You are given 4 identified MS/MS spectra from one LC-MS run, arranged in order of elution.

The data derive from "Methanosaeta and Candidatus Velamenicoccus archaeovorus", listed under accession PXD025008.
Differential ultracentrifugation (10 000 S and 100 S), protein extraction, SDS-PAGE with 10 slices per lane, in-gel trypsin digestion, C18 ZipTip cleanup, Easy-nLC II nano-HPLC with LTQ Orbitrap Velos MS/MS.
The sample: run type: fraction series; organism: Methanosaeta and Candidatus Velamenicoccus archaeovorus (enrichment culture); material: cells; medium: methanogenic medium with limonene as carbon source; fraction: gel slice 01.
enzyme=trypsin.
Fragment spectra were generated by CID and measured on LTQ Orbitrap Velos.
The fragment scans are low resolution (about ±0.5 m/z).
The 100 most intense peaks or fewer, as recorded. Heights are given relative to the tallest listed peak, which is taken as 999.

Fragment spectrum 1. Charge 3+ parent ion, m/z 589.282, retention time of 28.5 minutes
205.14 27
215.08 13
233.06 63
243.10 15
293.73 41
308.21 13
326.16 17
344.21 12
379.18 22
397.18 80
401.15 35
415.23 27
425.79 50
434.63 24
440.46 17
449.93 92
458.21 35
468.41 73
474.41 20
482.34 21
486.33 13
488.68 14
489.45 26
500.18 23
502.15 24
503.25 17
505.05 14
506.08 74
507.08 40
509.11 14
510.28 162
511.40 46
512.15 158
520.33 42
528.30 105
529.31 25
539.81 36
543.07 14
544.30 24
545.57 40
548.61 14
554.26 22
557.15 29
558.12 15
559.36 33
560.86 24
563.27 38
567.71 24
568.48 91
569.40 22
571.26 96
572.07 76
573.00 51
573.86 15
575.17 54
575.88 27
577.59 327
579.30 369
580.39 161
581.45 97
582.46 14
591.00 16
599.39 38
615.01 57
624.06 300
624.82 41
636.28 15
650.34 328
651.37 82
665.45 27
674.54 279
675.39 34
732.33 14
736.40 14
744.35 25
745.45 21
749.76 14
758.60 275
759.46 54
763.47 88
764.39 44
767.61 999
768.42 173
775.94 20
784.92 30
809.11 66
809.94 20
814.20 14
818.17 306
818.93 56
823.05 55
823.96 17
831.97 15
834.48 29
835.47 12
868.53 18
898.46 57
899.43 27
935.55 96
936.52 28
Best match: MTWTPHNPGGTPPTSGK
Est. probability: 0.99
Marked peaks: 205.14 a2; 233.06 b2; 449.93 y10++; 512.15 y15+++ or b9++; 520.33 b4; 624.06 y13++; 674.54 y14++; 744.35 y8; 758.60 y15-H2O++; 767.61 y15++; 818.17 y16++; 898.46 y10; 899.43 y10 13C

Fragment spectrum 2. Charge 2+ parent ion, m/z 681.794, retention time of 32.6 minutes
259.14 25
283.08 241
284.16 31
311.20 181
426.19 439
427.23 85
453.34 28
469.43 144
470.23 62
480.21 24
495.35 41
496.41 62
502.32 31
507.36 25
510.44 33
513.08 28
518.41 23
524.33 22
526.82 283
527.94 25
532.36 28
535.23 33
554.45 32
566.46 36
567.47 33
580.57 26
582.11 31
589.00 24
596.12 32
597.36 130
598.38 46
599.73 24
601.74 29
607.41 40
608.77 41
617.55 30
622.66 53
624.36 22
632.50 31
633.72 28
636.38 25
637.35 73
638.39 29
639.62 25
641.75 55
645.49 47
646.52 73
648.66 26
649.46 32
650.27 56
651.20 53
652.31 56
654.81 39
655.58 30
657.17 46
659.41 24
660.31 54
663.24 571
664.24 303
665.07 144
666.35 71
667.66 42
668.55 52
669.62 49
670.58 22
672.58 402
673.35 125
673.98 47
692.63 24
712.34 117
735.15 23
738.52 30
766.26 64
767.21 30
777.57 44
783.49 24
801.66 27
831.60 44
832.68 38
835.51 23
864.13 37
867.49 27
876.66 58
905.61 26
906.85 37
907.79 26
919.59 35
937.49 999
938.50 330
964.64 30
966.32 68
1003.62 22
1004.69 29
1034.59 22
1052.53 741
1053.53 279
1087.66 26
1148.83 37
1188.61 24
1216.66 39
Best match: FYDPQDTGYEK
Est. probability: 0.99
Marked peaks: 259.14 y2-NH3; 283.08 a2; 311.20 b2; 426.19 b3; 427.23 b3 13C; 469.43 y8++; 495.35 a4; 496.41 y4; 526.82 y9++; 597.36 y5; 598.38 y5 13C; 672.58 p-H2O++; 712.34 y6; 766.26 b6; 767.21 b6 13C; 867.49 b7; 937.49 y8; 938.50 y8 13C; 1034.59 y9-H2O; 1052.53 y9; 1053.53 y9 13C

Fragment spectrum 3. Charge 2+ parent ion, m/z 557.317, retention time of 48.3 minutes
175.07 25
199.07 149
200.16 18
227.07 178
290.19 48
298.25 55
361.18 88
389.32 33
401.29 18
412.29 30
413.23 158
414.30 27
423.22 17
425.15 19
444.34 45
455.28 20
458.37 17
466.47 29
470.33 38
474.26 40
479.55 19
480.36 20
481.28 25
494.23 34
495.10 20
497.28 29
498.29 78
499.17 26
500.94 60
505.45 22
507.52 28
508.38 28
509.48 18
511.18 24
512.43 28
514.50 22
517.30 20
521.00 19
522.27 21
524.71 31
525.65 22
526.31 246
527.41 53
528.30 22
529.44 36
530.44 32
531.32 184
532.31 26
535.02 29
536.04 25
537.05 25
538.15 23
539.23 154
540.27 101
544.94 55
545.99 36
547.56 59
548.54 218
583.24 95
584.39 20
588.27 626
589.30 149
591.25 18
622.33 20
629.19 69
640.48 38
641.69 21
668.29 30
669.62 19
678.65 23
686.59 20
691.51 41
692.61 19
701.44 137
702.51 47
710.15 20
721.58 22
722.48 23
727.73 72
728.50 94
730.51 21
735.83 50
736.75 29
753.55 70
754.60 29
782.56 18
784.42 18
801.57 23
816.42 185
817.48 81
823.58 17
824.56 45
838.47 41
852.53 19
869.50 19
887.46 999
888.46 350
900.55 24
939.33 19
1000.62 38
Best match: IIADLGGLADR
Est. probability: 0.99
Marked peaks: 175.07 y1; 199.07 a2; 227.07 b2; 290.19 y2; 298.25 b3; 361.18 y3; 413.23 b4; 414.30 b4 13C; 474.26 y4; 498.29 a5; 508.38 b5-H2O; 526.31 b5; 527.41 b5 13C; 531.32 y5; 532.31 y5 13C; 548.54 p-H2O++; 583.24 b6; 584.39 b6 13C; 588.27 y6; 589.30 y6 13C; 640.48 b7; 701.44 y7; 702.51 y7 13C; 753.55 b8; 754.60 b8 13C; 816.42 y8; 817.48 y8 13C; 824.56 b9; 887.46 y9; 888.46 y9 13C; 1000.62 y10

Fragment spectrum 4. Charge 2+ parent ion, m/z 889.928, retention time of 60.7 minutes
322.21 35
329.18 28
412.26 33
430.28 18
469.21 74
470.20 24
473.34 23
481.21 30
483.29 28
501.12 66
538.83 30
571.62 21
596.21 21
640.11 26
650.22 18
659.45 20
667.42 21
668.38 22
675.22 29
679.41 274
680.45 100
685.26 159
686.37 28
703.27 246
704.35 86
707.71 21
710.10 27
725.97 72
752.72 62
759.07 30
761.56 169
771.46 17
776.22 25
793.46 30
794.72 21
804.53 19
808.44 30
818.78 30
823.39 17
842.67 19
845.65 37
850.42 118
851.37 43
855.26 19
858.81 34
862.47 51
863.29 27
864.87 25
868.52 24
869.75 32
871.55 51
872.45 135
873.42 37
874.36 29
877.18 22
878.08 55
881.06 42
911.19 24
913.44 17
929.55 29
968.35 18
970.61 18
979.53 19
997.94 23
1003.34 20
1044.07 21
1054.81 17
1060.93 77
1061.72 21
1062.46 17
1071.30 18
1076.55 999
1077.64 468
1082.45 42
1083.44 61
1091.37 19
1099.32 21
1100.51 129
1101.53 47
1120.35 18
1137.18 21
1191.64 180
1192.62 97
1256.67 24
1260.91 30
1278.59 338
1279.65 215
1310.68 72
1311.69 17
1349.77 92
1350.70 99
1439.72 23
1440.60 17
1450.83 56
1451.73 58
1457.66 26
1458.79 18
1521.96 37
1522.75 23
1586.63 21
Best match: WAATASDPEGNPLFFR
Est. probability: 0.99
Marked peaks: 322.21 y2; 329.18 b3; 412.26 b4-H2O; 469.21 y3; 470.20 y3 13C; 473.34 a5; 483.29 b5-H2O; 538.83 y9++; 679.41 y5; 680.45 y5 13C; 685.26 b7-H2O; 686.37 b7-H2O 13C; 703.27 b7; 704.35 b7 13C; 725.97 y13++; 761.56 y14++; 793.46 y6; 850.42 y7; 851.37 y7 13C; 881.06 p-H2O++; 929.55 b9; 1076.55 y9; 1077.64 y9 13C; 1082.45 b11-H2O; 1083.44 b11-NH3; 1100.51 b11; 1101.53 b11 13C; 1191.64 y10; 1192.62 y10 13C; 1278.59 y11; 1279.65 y11 13C; 1310.68 b13; 1311.69 b13 13C; 1349.77 y12; 1439.72 b14-H2O; 1450.83 y13; 1451.73 y13 13C; 1457.66 b14; 1458.79 b14 13C; 1586.63 b15-H2O